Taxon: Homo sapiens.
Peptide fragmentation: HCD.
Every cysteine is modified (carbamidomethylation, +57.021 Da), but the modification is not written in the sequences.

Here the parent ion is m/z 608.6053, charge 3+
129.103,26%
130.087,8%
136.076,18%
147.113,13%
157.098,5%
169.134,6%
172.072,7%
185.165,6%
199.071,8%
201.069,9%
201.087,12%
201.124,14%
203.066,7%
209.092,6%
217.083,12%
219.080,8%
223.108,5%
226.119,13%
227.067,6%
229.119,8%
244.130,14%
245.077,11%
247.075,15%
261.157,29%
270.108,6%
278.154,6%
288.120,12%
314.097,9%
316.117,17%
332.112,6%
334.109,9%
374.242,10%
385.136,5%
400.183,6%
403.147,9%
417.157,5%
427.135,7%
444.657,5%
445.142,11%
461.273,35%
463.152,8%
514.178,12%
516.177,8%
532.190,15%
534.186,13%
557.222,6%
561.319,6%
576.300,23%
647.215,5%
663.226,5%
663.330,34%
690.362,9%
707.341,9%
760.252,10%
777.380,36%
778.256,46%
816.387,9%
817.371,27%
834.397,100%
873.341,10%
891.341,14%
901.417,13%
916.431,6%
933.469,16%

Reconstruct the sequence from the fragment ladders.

Precursor: m/z 608.6053; charge: 3+; neutral mass: 1822.794 Da.

y series, C-terminal residue first, counted from water plus a proton (19.018):
y1 147.113: +128.095 = K
y2 261.157: +114.044 = N
y3 374.242: +113.085 = L/I
y4 461.273: +87.031 = S
y5 576.300: +115.027 = D
y6 663.330: +87.030 = S
y7 777.380: +114.050 = N
y8 834.397: +57.017 = G
y9 933.469: +99.072 = V
Taking the last y ion from MH+ leaves 890.33 = a gap of unknown composition

b series | from N-terminus | start H+ (1.007):
b2 247.075: +246.068 = a mass that would fit D + M
b3 334.109: +87.034 = S
b4 463.152: +129.043 = E
b5 534.186: +71.034 = A
b6 663.226: +129.040 = E
b7 778.256: +115.030 = D
b8 891.341: +113.085 = L/I

Sequence with mass gaps: [gap 246.068]SEAEDLVGNSDSLNK. Mass does not tell L from I, so L stands for either.

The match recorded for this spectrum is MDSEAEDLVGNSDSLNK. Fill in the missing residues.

MD weighs 246.067, for the gap of 246.068.
Calculated mass 1822.789 Da; observed 1822.794 Da.

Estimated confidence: 99%
Marked peaks: 129.10 (y1-H2O), 130.09 (y1-NH3), 147.11 (y1), 157.10 (internal VG), 172.07 (internal GN), 199.07 (internal SE-H2O), 201.09 (internal EA), 201.12 (internal SL), 203.07 (internal DS), 217.08 (internal SE), 219.08 (a2), 227.07 (internal ED-H2O), 229.12 (internal DL), 244.13 (y2-NH3), 245.08 (internal ED), 247.08 (b2), 261.16 (y2), 270.11 (internal SEA-H2O), 288.12 (internal SEA), 314.10 (internal DSE-H2O), 316.12 (internal AED), 332.11 (internal DSE), 334.11 (b3), 374.24 (y3), 403.15 (internal DSEA), 445.14 (b4-H2O), 461.27 (y4), 463.15 (b4), 516.18 (b5-H2O), 534.19 (b5), 576.30 (y5), 663.23 (b6), 663.33 (y6), 760.25 (b7-H2O), 777.38 (y7), 778.26 (b7), 816.39 (y8-H2O), 817.37 (y8-NH3), 834.40 (y8), 873.34 (b8-H2O), 891.34 (b8), 916.43 (y9-NH3), 933.47 (y9)